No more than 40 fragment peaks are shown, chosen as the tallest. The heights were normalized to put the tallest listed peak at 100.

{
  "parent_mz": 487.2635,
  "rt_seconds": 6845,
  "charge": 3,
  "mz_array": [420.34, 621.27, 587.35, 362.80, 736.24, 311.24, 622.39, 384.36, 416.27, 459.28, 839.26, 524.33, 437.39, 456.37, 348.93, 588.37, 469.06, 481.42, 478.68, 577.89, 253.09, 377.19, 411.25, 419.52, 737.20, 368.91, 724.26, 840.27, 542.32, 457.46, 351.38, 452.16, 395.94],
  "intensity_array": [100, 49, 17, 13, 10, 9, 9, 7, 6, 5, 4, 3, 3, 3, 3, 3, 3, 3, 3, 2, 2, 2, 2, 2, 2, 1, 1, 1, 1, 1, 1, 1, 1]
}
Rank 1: [TMT6plex]-IIMHDPFAMR
Certainty: 90%
Lower-ranked matches: [TMT6plex]-DNYNHPNK[TMT6plex] (prob. 5%)
Different peptides fit this precursor.
Elemental formula: C63[13C]4H107N16[15N]O15S2 | Monoisotopic mass: 1458.7679 Da | Mass error: +0.6 ppm | Cleavages seen: 7 of 9 | Measured neutral mass: 1458.769 Da | Order taken from the database: I1-I2, M9-R10
What each peak is for the leading candidate:
311.24 → y5(2+)
362.80 → b4(2+)
377.19 → y3
411.25 → b5-18(2+)
420.34 → b5(2+)
437.39 → y7(2+)
456.37 → b2
457.46 → b2 13C
469.06 → b6(2+)
481.42 → precursor-18(3+)
524.33 → y4
577.89 → b8(2+)
587.35 → b3
588.37 → b3 13C
621.27 → y5
622.39 → y5 13C
736.24 → y6
737.20 → y6 13C
839.26 → b5
840.27 → b5 13C

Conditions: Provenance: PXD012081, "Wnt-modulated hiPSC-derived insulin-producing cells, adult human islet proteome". Species: Homo sapiens. The sample: run type: fraction series; material: hiPSC-derived pancreatic endocrine cells and adult pancreatic islets (mixed in TMT pool); extract: basic pH reversed-phase peptide fraction. Cleaved with trypsin. Mass spectrometer: Orbitrap Fusion. Fragmentation method: CID. MS2 resolution: low (0.5 m/z tolerance).